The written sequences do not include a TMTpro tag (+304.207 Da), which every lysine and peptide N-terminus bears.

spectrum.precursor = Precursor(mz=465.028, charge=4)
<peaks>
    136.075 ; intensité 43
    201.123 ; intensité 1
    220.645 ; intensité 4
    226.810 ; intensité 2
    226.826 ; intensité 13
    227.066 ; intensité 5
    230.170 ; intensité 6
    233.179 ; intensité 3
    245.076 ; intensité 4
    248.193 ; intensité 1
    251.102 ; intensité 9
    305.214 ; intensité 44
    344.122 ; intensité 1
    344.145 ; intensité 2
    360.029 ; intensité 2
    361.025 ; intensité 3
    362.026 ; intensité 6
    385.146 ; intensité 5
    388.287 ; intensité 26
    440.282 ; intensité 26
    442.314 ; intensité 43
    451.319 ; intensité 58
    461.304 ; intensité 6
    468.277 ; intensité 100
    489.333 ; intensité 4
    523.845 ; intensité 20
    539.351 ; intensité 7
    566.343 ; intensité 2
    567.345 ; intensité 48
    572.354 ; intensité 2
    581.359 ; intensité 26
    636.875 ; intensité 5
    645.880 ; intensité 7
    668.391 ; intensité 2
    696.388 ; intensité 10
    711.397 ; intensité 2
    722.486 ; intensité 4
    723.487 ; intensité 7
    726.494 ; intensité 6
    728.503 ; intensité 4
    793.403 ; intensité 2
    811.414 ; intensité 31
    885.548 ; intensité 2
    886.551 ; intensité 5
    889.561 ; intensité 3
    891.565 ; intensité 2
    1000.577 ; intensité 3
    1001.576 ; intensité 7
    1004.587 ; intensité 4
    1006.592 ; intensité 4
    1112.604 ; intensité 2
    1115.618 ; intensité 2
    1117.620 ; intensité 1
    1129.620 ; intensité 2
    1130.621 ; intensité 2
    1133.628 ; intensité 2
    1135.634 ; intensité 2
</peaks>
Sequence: YVEDYKK (secure)
Chemical formula: C68[13C]21H140N12[15N]6O23
Share of listed intensity explained: 75%
Bond coverage: 6 of 6
Protein match: High-potential iron-sulfur protein (Bd1802, Q6MM43)
Position in protein: 67-73
Taxon: Bdellovibrio bacteriovorus
Neutral mass: 1856.083 Da
Stretches of unproven order: none
Peak labels: 451.319 (y1), 442.314 (y2^2), 523.845 (y3^2), 581.359 (y4^2), 645.880 (y5^2), 468.277 (b1), 567.345 (b2), 696.388 (b3), 811.414 (b4), 572.354 (y4-H2O^2), 636.875 (y5-H2O^2), 793.403 (b4-H2O), 440.282 (a1), 539.351 (a2), 668.391 (a3), 227.066 (internal ED-H2O), 245.076 (internal ED), 344.145 (internal VED), 711.397 (internal DYK), 136.075 (immonium Y), 305.214 (whole tag)

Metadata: The analysed material came from Bdellovibrio bacteriovorus HD100. Conditions of this sample: strain: HD100 and K-12 MG1655; material: cell pellet; genotype: wild type; medium: Ca/HEPES buffer. enzyme=trypsin. Source instrument: Orbitrap Fusion Lumos.